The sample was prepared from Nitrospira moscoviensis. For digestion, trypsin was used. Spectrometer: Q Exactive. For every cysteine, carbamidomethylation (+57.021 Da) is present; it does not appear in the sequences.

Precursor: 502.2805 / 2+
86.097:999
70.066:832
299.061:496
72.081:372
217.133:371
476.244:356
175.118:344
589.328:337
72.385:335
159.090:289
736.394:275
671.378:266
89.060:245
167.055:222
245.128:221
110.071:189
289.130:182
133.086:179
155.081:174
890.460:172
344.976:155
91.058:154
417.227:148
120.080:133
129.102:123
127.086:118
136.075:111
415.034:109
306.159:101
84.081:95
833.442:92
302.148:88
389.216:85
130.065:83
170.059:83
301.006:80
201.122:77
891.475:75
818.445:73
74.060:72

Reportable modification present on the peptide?
None to report.

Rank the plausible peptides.
IGPFLSVDR (0.99)

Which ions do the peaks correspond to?
imm. P (70.066) | imm. V (72.081) | imm. L/I (86.097) | imm. F (120.080) | int(GP-CO) (127.086) | int(GP) (155.081) | y1 (175.118) | int(LS) (201.122) | int(PF-CO) (217.133) | int(PF) (245.128) | int(GPF) (302.148) | y3 (389.216) | y7++ (417.227) | y4 (476.244) | y5 (589.328) | y6 (736.394) | y7 (833.442) | y8 (890.460)

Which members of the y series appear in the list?
y1, y3, y4, y5, y6, y7 and y8.

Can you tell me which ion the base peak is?
m/z 86.097: imm. L/I, the immonium ion of leucine or isoleucine.

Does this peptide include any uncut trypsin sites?
Count: 0.

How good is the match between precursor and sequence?
Theoretical m/z = 502.2822, thus error = -3.4 ppm.